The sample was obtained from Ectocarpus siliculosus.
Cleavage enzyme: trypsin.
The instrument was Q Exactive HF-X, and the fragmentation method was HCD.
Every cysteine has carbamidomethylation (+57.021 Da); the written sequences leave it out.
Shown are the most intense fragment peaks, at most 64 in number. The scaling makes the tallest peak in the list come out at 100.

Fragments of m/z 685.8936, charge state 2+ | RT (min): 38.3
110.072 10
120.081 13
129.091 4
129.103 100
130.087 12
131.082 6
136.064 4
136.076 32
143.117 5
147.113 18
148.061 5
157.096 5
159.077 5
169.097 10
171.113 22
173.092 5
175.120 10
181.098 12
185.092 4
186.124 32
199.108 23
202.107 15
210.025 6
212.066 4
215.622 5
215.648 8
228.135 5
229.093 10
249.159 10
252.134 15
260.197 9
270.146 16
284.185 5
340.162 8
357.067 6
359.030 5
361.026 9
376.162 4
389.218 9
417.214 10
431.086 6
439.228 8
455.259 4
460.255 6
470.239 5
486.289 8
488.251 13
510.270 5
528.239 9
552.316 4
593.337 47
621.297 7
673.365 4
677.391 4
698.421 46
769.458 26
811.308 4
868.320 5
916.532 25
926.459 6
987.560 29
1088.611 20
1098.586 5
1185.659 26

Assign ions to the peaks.
- 120.081: immonium F
- 129.103: y1-H2O
- 130.087: y1-NH3
- 147.113: y1
- 169.097: b2-NH3
- 186.124: b2
- 252.134: internal PTA-H2O
- 260.197: y2
- 270.146: internal PTA
- 340.162: internal PNQ
- 417.214: internal PTAF
- 439.228: internal PNQV
- 455.259: b5
- 488.251: internal PTAFA
- 552.316: internal PNQVI
- 593.337: y11(2+)
- 673.365: b7
- 698.421: y6
- 769.458: y7
- 916.532: y8
- 987.560: y9
- 1088.611: y10
- 1185.659: y11

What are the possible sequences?
GKPTAFAPNQVIK 99%